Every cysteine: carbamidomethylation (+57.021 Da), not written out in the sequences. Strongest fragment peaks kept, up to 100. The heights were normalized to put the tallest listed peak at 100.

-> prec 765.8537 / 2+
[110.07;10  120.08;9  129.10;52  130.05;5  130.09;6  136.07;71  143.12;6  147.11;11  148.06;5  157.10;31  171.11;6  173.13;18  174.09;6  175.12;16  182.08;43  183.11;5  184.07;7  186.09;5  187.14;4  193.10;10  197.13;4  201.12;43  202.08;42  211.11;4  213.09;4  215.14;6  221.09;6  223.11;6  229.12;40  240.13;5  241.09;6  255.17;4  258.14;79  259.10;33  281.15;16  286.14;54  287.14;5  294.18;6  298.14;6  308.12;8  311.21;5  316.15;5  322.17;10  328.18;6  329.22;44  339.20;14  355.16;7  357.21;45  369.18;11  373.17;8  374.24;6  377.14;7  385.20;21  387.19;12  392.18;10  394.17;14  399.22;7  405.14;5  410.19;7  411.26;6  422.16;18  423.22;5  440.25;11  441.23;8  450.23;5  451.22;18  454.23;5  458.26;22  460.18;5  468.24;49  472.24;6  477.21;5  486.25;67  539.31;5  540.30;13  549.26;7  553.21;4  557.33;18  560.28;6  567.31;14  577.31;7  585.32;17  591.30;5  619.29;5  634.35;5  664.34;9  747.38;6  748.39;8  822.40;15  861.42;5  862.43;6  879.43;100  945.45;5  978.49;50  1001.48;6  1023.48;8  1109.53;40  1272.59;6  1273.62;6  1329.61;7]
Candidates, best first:
* NSGYMVGGTSPFGTR 99%
Formula: C65H99N19O22S | Calculated mass: 1529.6933 Da | Explained intensity: 35% | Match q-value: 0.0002
Fragment annotation: y9 = 879.43, Imm-Y = 136.07, int(TSP) = 286.14, y10 = 978.49, b2 = 202.08, y11 = 1109.53, b3 = 259.10, b4 = 422.16, y1 = 175.12, y8 = 822.40, a4 = 394.17, y6 = 664.34, Imm-F = 120.08, int(SGY) = 308.12, b2-H2O = 184.07, y5 = 577.31, y13 = 1329.61, a2 = 174.09, b3-H2O = 241.09, y12 = 1272.59, y5-NH3 = 560.28, y7-H2O = 747.38, y9-H2O = 861.42, b4-NH3 = 405.14, b5 = 553.21

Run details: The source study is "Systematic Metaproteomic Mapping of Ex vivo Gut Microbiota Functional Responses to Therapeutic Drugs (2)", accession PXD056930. Sample conditions: organism: human gut metagenome; material: feces (ex vivo cultured gut microbiota). Peptides were produced with trypsin as the protease. MS instrument: Orbitrap Exploris 480 | fragmentation: HCD.